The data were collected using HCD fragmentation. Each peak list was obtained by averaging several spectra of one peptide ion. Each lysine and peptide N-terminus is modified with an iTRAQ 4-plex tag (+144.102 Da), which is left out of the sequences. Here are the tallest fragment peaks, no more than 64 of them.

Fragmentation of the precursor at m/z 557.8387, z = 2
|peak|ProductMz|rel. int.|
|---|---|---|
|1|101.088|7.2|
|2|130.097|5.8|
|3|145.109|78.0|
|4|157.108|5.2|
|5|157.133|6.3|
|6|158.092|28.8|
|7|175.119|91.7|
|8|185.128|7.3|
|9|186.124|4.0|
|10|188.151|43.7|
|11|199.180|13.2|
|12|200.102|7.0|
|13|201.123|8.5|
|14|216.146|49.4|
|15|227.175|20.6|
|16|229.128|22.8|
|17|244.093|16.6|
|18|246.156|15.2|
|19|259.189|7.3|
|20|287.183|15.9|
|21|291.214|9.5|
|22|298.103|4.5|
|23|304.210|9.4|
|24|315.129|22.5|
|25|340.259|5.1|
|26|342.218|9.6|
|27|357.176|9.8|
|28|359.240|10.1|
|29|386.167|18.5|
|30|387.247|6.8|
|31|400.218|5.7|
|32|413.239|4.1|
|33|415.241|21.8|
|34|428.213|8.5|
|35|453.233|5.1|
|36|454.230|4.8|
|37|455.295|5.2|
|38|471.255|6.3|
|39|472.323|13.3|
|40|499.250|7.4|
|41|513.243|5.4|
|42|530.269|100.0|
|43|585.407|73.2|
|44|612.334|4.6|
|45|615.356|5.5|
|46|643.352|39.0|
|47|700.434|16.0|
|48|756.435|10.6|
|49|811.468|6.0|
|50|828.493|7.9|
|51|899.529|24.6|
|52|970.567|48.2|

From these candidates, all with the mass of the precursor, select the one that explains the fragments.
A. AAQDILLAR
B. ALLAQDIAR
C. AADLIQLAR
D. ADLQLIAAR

Option A.

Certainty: 99%
Peak identities:
  175.12 y(1)
  246.16 y(2)
  359.24 y(3)
  472.32 y(4)
  585.41 y(5)
  700.43 y(6)
  828.49 y(7)
  899.53 y(8)
  216.15 b(1)
  287.18 b(2)
  415.24 b(3)
  530.27 b(4)
  643.35 b(5)
  756.44 b(6)
  157.11 y(1)-H2O
  158.09 y(1)-NH3
  229.13 y(2)-NH3
  455.30 y(4)-NH3
  811.47 y(7)-NH3
  513.24 b(4)-NH3
  188.15 a(1)
  259.19 a(2)
  387.25 a(3)
  615.36 a(5)
  157.13 internal-LA-CO
  185.13 internal-LA
  199.18 internal-IL-CO
  200.10 internal-AQ
  227.18 internal-IL
  244.09 internal-QD
  315.13 internal-AQD
  340.26 internal-ILL
  357.18 internal-QDI
  428.21 internal-AQDI
  145.11 intact tag